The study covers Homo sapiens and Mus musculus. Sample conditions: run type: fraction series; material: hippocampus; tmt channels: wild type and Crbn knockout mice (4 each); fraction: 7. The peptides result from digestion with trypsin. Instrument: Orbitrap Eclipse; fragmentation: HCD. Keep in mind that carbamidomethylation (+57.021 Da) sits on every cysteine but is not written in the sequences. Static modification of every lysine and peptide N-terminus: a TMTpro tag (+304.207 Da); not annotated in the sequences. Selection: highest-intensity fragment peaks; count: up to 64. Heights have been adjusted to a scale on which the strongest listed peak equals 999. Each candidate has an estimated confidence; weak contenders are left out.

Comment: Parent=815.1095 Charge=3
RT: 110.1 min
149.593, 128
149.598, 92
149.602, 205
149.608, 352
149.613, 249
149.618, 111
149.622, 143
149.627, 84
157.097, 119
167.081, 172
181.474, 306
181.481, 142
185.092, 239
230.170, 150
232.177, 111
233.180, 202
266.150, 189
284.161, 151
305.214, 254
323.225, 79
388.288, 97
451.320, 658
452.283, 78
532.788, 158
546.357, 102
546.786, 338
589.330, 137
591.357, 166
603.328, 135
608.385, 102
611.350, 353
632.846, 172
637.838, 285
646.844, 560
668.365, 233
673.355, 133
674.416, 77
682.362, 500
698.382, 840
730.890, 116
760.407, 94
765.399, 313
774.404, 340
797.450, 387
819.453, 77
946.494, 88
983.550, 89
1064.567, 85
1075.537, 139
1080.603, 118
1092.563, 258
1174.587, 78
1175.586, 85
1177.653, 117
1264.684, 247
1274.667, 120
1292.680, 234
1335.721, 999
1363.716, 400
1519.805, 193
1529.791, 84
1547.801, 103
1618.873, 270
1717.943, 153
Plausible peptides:
1. FRPEEELSAPSVVSCK, probability 99%
Modifications: only the fixed ones; Cleavages seen: 12 of 15; Taxon: Mus musculus; Residues the ladder does not order: P3-E6
Identified fragments:
1335.721 → a9
698.382 → y3
451.320 → y1
646.844 → b8(2+)
682.362 → b9(2+)
1363.716 → b9
797.450 → y4
611.350 → y2
774.404 → b11(2+)
546.786 → b6(2+)
765.399 → b11-H2O(2+)
637.838 → b8-H2O(2+)
1092.563 → b6
305.214 → intact tag
1264.684 → a8
185.092 → internal PS
1292.680 → b8
1519.805 → a11
266.150 → internal PSV-H2O
167.081 → internal PS-H2O
591.357 → b2-NH3
284.161 → internal PSV
1075.537 → b6-NH3
603.328 → b7(2+)
673.355 → b9-H2O(2+)
1274.667 → b8-H2O
157.097 → internal PS-CO
1080.603 → y7
730.890 → b10(2+)
1547.801 → b11
608.385 → b2
983.550 → y6
946.494 → b5-NH3
1064.567 → a6
1529.791 → b11-H2O
452.283 → b1